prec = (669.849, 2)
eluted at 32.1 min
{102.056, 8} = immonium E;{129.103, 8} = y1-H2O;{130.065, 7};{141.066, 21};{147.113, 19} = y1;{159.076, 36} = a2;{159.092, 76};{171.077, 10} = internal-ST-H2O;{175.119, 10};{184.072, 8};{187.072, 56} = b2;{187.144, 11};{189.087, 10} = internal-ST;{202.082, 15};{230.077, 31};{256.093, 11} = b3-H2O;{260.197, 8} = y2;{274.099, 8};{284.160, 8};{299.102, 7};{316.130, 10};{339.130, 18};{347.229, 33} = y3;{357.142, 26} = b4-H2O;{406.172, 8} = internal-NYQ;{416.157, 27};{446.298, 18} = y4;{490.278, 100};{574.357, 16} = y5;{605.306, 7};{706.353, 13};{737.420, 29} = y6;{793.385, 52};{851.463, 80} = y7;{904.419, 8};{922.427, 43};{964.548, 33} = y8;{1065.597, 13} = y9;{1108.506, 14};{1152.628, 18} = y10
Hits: {"GESTINYQVSLK": "99%"}
Modified residues: none | Formula: C58H95N15O21 | Monoisotopic mass: 1337.6827 Da | Intensity explained: 47% | Cleavages seen: 10 of 11 | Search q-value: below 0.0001 | Protein match: DUF945 family protein (GPY51_03915, A0A6L9JGS7) | Observed mass: 1337.683 Da | Residues whose order the peaks leave open: G1-E2

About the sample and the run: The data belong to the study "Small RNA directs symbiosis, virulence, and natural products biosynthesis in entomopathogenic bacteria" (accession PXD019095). Origin (species): Photorhabdus laumondii. Digestion enzyme: trypsin. Note that the instrument was Q Exactive.